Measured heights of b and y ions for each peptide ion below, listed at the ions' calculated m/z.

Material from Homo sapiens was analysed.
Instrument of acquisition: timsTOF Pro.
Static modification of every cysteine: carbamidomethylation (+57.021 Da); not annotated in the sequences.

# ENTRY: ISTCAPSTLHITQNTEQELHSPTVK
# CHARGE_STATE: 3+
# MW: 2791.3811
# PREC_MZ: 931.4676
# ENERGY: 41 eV
mass/charge | abundance | ion
----- | ----- | -----
391.232 | 91.0 | y7 2+
444.282 | 60.4 | y4
531.314 | 100.0 | y5
533.239 | 69.4 | b5
668.373 | 22.9 | y6
806.402 | 56.2 | y14 2+
931.455 | 59.0 | b9
931.474 | 54.2 | y16 2+
1130.582 | 96.5 | y20 2+
1166.101 | 38.2 | y21 2+
1282.646 | 58.3 | b12
1323.645 | 45.1 | b24 2+
1510.750 | 76.4 | y13

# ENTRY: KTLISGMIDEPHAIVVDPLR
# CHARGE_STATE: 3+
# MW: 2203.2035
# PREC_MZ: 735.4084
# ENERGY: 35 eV
mass/charge | abundance | ion
----- | ----- | -----
343.234 | 64.6 | b3
385.256 | 100.0 | y3
510.303 | 93.3 | y9 2+
543.350 | 60.0 | b5
558.830 | 73.3 | y10 2+
599.351 | 50.7 | y5
623.351 | 74.0 | y11 2+
661.842 | 83.3 | b12 2+
680.865 | 84.0 | y12 2+
697.361 | 98.0 | b13 2+
698.420 | 32.7 | y6
731.412 | 62.6 | b7
737.407 | 81.3 | y13 2+
753.903 | 84.7 | b14 2+
803.437 | 78.0 | b15 2+
811.504 | 61.3 | y7
831.438 | 66.0 | y15 2+
844.496 | 56.7 | b8
852.971 | 62.6 | b16 2+
874.954 | 66.0 | y16 2+
882.541 | 73.3 | y8
910.485 | 72.7 | b17 2+
931.496 | 43.3 | y17 2+
959.523 | 36.0 | b9
988.038 | 61.3 | y18 2+
1038.562 | 88.7 | y19 2+
1088.566 | 40.7 | b10
1116.652 | 29.3 | y10
1360.722 | 14.0 | y12

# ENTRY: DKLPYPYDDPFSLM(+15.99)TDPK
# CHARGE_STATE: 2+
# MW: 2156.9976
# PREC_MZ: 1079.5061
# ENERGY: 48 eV
mass/charge | abundance | ion
----- | ----- | -----
244.129 | 88.5 | b2
607.276 | 38.5 | y5
1051.513 | 100.0 | y9
1107.499 | 52.9 | b9
1541.683 | 46.1 | y13

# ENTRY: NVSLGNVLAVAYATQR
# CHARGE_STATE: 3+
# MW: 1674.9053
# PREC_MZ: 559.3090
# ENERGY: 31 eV
mass/charge | abundance | ion
----- | ----- | -----
404.225 | 38.5 | y3
471.256 | 33.3 | b5
475.262 | 39.6 | y4
638.326 | 55.7 | y5
684.367 | 40.1 | b7
709.363 | 100.0 | y6
781.438 | 45.3 | y15 2+
797.452 | 41.7 | b8
808.431 | 60.4 | y7
879.468 | 64.6 | y8
992.552 | 46.9 | y9
1091.621 | 54.7 | y10
1262.685 | 34.9 | y12

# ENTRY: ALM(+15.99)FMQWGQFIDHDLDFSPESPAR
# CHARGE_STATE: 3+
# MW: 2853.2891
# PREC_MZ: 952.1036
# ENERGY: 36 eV
mass/charge | abundance | ion
----- | ----- | -----
332.164 | 74.4 | b3
343.209 | 55.2 | y3
430.241 | 47.2 | y4
479.232 | 51.2 | b4
610.273 | 74.4 | b5
656.336 | 64.8 | y6
685.820 | 78.4 | y12 2+
738.331 | 48.8 | b6
743.368 | 44.8 | y7
799.876 | 80.0 | y14 2+
868.882 | 44.8 | b14 2+
873.410 | 46.4 | y15 2+
890.437 | 42.4 | y8
924.411 | 67.2 | b7
925.424 | 90.4 | b15 2+
937.439 | 69.6 | y16 2+
965.950 | 53.6 | y17 2+
981.432 | 63.2 | b8
1005.464 | 40.0 | y9
1056.471 | 100.0 | b17 2+
1058.990 | 70.4 | y18 2+
1099.987 | 35.2 | b18 2+
1123.019 | 91.2 | y19 2+
1188.539 | 58.4 | y20 2+
1213.035 | 80.0 | b20 2+
1262.073 | 16.0 | y21 2+

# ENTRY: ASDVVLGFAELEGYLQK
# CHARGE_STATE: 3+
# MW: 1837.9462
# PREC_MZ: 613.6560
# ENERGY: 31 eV
mass/charge | abundance | ion
----- | ----- | -----
274.103 | 69.0 | b3
275.171 | 4.5 | y2
373.172 | 55.4 | b4
388.255 | 45.0 | y3
472.240 | 43.8 | b5
551.319 | 35.5 | y4
585.324 | 50.4 | b6
608.340 | 87.6 | y5
642.346 | 85.5 | b7
737.383 | 100.0 | y6
789.414 | 40.1 | b8
850.467 | 34.7 | y7
860.451 | 38.0 | b9
979.509 | 27.7 | y8
989.494 | 38.4 | b10
1050.547 | 23.6 | y9
1197.615 | 21.5 | y10
1254.636 | 4.1 | y11

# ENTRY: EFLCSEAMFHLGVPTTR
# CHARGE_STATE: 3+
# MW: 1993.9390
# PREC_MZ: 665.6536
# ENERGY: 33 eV
mass/charge | abundance | ion
----- | ----- | -----
474.267 | 46.9 | y4
514.288 | 89.8 | y9 2+
550.233 | 79.6 | b4
573.336 | 80.3 | y5
615.327 | 81.0 | y11 2+
630.357 | 72.8 | y6
679.848 | 87.1 | y12 2+
723.364 | 57.1 | y13 2+
743.441 | 22.4 | y7
766.308 | 44.2 | b6
803.379 | 100.0 | y14 2+
859.921 | 59.9 | y15 2+
880.500 | 49.0 | y8
1027.568 | 58.5 | y9
1158.609 | 45.6 | y10
1445.721 | 13.6 | y13